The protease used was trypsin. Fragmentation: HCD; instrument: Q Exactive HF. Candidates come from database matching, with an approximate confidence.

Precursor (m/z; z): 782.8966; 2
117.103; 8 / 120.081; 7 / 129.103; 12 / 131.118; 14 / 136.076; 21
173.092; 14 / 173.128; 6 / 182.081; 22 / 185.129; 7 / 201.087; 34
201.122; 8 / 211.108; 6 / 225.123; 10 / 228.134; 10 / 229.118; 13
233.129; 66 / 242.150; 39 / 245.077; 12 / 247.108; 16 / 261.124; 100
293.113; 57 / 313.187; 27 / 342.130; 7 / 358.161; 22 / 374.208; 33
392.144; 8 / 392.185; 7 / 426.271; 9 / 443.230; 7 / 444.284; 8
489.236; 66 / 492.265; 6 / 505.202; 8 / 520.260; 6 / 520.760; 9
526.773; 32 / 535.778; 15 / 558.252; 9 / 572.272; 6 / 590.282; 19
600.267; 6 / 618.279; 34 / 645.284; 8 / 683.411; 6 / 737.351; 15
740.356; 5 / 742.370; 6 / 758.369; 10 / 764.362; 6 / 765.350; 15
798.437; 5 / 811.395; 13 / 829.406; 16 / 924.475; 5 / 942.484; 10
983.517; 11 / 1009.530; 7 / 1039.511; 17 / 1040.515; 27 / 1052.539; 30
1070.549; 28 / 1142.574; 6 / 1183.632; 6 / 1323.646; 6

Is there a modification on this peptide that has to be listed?
Negative.

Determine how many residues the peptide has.
The peptide has 15 residues.

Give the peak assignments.
y1 +Y at 182.081; y13 at 1323.646; b2 +LQ at 242.150; b3 +A at 313.187; b4 +L at 426.271; b6 +KE at 683.411; b7 +D at 798.437; b10 +GGA at 983.517; b10++ at 492.265; b11 +S at 1070.549; b11++ at 535.778; b12 +L at 1183.632; y2-H2O at 293.113; b2-NH3 at 225.123; b11-H2O at 1052.539; b11-H2O++ at 526.773; imm. Y at 136.076

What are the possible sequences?
LQALKEDGGASLAEY - very high, 99%

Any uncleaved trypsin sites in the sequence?
Cleavage was missed after K5, for a total of 1.

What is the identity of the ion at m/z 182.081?
The peak at m/z 182.081 comes from y1, that is, the last residue (Y), charge 1+.

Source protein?
Apolipoprotein A-I (APOA1, A0A452S0P0, Ursus americanus), residues 201 to 215.

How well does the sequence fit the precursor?
m/z (calc) = 782.8963; error = +0.4 ppm.